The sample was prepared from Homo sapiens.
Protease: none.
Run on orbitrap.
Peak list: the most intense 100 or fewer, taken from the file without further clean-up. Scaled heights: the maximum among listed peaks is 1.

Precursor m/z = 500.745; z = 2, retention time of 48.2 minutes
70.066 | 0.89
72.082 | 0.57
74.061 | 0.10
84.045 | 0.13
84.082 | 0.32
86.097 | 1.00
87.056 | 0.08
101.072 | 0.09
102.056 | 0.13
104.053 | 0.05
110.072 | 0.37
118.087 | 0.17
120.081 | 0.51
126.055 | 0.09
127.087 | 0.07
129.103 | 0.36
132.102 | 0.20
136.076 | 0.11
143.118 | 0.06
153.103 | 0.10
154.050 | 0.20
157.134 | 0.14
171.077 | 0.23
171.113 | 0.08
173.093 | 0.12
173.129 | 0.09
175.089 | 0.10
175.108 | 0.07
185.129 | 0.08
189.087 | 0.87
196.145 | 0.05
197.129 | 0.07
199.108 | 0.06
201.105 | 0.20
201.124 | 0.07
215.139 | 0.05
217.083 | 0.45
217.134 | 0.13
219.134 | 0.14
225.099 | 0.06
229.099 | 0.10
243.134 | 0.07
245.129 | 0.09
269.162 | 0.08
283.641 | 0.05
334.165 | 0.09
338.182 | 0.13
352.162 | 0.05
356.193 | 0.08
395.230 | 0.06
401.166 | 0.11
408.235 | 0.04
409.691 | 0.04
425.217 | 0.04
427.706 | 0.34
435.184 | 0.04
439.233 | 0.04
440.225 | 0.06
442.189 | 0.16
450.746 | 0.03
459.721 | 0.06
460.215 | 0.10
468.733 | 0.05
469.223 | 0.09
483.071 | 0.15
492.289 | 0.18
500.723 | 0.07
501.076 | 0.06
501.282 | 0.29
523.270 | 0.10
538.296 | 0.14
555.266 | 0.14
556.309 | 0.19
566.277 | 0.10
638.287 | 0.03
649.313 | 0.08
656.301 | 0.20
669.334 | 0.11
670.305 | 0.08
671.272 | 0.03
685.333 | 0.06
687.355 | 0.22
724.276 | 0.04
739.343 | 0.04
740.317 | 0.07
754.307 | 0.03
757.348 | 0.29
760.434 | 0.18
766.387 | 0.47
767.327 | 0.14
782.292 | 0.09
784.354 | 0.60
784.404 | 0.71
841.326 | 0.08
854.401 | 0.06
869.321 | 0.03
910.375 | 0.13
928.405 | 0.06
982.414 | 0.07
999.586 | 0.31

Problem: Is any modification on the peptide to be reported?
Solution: The answer is no.

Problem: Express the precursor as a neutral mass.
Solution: Mass (neutral) 999.475 Da, computed as (m/z − 1.00728) × 2.

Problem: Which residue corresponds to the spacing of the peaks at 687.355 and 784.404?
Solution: For a gap of 97.049, the match is proline (P), with residue mass 97.053.

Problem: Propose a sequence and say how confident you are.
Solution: SEPMLSHTV
Conf.: confident

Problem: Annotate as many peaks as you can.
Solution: [(118.087, "y1"), (219.134, "y2"), (356.193, "y3"), (556.309, "y5"), (687.355, "y6"), (784.404, "y7"), (217.083, "b2"), (201.124, "y2-H2O"), (338.182, "y3-H2O"), (425.217, "y4-H2O"), (538.296, "y5-H2O"), (669.334, "y6-H2O"), (766.387, "y7-H2O"), (189.087, "a2"), (201.105, "int(PM-CO)"), (225.099, "int(SH)"), (229.099, "int(PM)"), (439.233, "int(LSHT)"), (469.223, "int(MLSH)"), (566.277, "int(PMLSH)"), (70.066, "imm P"), (72.082, "imm V"), (74.061, "imm T"), (84.045, "imm E-H2O"), (86.097, "imm L/I"), (102.056, "imm E"), (104.053, "imm M"), (110.072, "imm H")]

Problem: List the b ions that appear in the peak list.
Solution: b2.